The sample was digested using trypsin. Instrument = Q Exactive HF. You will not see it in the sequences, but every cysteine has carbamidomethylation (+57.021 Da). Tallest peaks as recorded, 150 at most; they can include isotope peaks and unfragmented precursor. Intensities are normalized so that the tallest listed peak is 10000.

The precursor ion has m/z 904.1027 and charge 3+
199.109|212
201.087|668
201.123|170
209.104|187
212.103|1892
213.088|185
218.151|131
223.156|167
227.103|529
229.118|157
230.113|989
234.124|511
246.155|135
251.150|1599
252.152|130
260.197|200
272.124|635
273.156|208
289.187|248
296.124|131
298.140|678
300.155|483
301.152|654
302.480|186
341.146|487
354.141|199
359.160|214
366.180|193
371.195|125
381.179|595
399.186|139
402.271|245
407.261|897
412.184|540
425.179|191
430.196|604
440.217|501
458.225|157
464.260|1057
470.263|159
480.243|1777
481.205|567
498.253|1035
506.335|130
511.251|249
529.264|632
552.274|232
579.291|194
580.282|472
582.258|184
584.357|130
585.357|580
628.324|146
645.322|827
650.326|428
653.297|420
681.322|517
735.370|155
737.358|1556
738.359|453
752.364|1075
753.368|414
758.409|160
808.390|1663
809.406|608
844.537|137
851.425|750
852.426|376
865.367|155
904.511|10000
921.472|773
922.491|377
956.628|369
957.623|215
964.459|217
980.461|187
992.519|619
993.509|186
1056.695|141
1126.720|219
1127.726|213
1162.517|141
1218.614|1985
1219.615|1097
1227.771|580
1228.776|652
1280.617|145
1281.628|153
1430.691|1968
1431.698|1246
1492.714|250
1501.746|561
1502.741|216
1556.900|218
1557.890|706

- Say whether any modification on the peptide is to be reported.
  No, nothing to report.

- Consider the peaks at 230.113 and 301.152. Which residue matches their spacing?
  For a gap of 71.039, the match is alanine (A), with residue mass 71.037.

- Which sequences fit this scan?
  * ASAAEVVDLSEHAPDPEALASADFAAR, near certain, 99%

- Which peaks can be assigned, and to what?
  1218.61 is y12; 1430.69 is y14; 212.10 is b3-H2O; 808.39 is y8; 737.36 is y7; 1431.70 is y14+i; 1219.62 is y12+i; 464.26 is y4; 230.11 is b3; 921.47 is y9; 298.14 is int. PEA; 201.09 is int. AE; 301.15 is b4; 272.12 is int. AAE; 529.26 is b6; 992.52 is y10; 430.20 is b5; 381.18 is int. APDP; 1501.75 is y15; 412.18 is b5-H2O; 227.10 is int. PE; 300.16 is int. AEV; 738.36 is y7+i; 650.33 is y6; 1492.71 is b15; 511.25 is b6-H2O; 552.27 is y11-H2O^2; 1502.74 is y15+i; 359.16 is int. SAAE; 199.11 is int. PE-CO; 273.16 is a4; 354.14 is int. SEH; 579.29 is y5; 425.18 is int. SEHA; 209.10 is int. HA; 213.09 is int. PD; 201.12 is int. LS; 229.12 is int. EV; 1281.63 is b13+i; 628.32 is b7; 1280.62 is b13; 246.16 is y2; 371.20 is int. AAEV
Apparently also in the isolation window: LHDDVTAVITLQVIAAK (2+), giving 218.15 is y2; 251.15 is b2; 289.19 is y3; 366.18 is b3; 402.27 is y4; 481.21 is b4; 681.32 is b6; 851.43 is b8; 1126.72 is y11; 1227.77 is y12; 1556.90 is y15